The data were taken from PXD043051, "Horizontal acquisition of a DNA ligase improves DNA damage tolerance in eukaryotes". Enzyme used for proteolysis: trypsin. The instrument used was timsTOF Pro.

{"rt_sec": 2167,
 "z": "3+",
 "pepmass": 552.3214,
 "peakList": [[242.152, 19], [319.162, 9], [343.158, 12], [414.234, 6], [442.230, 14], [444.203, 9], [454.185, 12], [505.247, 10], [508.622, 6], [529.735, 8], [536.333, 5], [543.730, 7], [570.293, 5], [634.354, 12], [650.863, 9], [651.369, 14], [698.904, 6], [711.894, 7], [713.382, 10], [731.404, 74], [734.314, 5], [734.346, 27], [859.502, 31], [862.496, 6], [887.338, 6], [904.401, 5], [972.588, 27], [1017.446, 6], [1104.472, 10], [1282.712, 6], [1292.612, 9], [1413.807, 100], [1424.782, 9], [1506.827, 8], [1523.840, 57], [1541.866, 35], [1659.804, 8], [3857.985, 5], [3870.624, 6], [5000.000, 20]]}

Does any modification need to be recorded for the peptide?
None to report.

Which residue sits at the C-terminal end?
The residue is arginine (R).

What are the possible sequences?
#1 LQLNDVIKPTTEKR	confident, 99%

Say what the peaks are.
242.152 -> b2, 442.230 -> LNDV internal, 536.333 -> y9^2, 634.354 -> y5, 650.863 -> y11^2, 651.369 -> y11^2 13C, 698.904 -> y12-NH3^2, 731.404 -> y6, 859.502 -> y7, 972.588 -> y8, 1282.712 -> y11-H2O, 1413.807 -> y12, 1523.840 -> y13-H2O, 1541.866 -> y13

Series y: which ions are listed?
y5, y6, y7, y8, y9, y11, y12 and y13.

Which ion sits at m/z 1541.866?
Identity of m/z 1541.866: y13 - the last 13 residues (QLNDVIKPTTEKR), charge 1+.

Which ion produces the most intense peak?
The ion y12 gives the peak at m/z 1413.807; it corresponds to the last 12 residues (LNDVIKPTTEKR), charge 1+.

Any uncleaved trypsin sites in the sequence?
1; cleavage was missed after K13.